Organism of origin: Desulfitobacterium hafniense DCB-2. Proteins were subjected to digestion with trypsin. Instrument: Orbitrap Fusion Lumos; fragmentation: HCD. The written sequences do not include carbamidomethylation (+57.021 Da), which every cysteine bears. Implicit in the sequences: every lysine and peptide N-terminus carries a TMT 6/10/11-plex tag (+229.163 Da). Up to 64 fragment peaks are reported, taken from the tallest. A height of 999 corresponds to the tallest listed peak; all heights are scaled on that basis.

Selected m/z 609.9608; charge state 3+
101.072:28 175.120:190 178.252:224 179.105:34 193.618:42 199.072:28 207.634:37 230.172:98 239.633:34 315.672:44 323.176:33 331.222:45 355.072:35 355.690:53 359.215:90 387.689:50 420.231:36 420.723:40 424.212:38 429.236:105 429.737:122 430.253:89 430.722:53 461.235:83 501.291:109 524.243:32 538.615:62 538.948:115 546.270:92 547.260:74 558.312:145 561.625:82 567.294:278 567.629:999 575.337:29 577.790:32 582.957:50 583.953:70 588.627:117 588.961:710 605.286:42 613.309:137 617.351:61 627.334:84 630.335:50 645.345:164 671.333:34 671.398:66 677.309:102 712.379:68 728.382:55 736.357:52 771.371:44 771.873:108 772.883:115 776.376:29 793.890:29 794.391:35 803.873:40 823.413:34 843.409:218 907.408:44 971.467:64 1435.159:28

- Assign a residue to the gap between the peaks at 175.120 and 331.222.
  Observed 156.102, residue mass 156.101, matched to arginine (R).

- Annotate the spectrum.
  843.409 b7-CH4SO; 175.120 y1; 645.345 b5; 558.312 b4; 588.627 parent-CH4SO+++; 501.291 b3; 429.236 y7-CH4SO++; 677.309 y5-NH3; 230.172 tag ion; 359.215 b1; 430.253 b2; 627.334 b5-H2O; 461.235 y7++; 971.467 b8-CH4SO; 617.351 a5; 728.382 b6-CH4SO; 630.335 y5-CH4SO; 331.222 y2; 907.408 b7; 207.634 y3-CH4SO++; 239.633 y3++; 776.376 y6-NH3; 101.072 Q immonium

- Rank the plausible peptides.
  1. EAAGSM[+15.9949]DQVSEM[+15.9949]RR [very strong, 99%]

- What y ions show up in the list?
  y1, y2, y3 and y7.

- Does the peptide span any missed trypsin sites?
  Yes; the enzyme missed 1, after R13.

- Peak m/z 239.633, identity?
  At m/z 239.633: y3++, corresponding to the last 3 residues (MRR), charge 2+.